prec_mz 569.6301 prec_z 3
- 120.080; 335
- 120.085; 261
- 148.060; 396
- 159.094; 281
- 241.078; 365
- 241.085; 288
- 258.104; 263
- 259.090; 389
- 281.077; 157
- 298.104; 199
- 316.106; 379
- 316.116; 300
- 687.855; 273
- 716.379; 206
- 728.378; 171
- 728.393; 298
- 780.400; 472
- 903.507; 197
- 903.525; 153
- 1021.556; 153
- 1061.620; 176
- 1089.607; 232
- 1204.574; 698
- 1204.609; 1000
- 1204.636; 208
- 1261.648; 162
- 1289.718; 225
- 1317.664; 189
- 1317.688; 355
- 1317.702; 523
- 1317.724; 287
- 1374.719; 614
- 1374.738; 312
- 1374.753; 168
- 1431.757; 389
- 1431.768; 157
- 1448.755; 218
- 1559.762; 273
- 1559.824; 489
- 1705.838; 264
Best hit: VGKARLMFWDLGGQE (firm, 99%)
Mods: none
Monoisotopic mass: 1705.8610 Da
Precursor error: +4.4 ppm
Share of listed intensity explained: 40%
Bonds covered: 7 of 14
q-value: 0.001
Protein match: ADP-ribosylation factor-related protein 1 (ARFRP1, Q13795)
Fragment matches:
- 120.080; 335 imm. F
- 120.085; 261 ?
- 148.060; 396 y1
- 159.094; 281 imm. W
- 241.078; 365 ?
- 241.085; 288 ?
- 258.104; 263 y2-H2O
- 259.090; 389 y2-NH3
- 281.077; 157 ?
- 298.104; 199 ?
- 316.106; 379 ?
- 316.116; 300 y3-NH3
- 687.855; 273 ?
- 716.379; 206 b13(2+)
- 728.378; 171 ?
- 728.393; 298 ?
- 780.400; 472 b14(2+)
- 903.507; 197 ?
- 903.525; 153 b8
- 1021.556; 153 ?
- 1061.620; 176 ?
- 1089.607; 232 b9
- 1204.574; 698 ?
- 1204.609; 1000 ?
- 1204.636; 208 b10
- 1261.648; 162 ?
- 1289.718; 225 a11
- 1317.664; 189 ?
- 1317.688; 355 ?
- 1317.702; 523 ?
- 1317.724; 287 b11
- 1374.719; 614 ?
- 1374.738; 312 b12
- 1374.753; 168 ?
- 1431.757; 389 b13
- 1431.768; 157 ?
- 1448.755; 218 ?
- 1559.762; 273 ?
- 1559.824; 489 b14
- 1705.838; 264 ?

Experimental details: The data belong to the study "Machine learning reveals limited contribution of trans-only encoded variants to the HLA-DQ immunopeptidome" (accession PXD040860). Sample species: Homo sapiens. Conditions of this sample: run type: fraction series; strain: IHW09061; material: HLA-homozygous B lymphoblastoid cells; medium: RPMI with 15% fetal bovine serum and sodium pyruvate; extract: HLA-DQ-bound peptides (SPVL3 antibody affinity eluate); fraction: RP-HPLC fraction 24. Measurement was carried out with no protease digestion. The peptides were measured on TripleTOF 5600.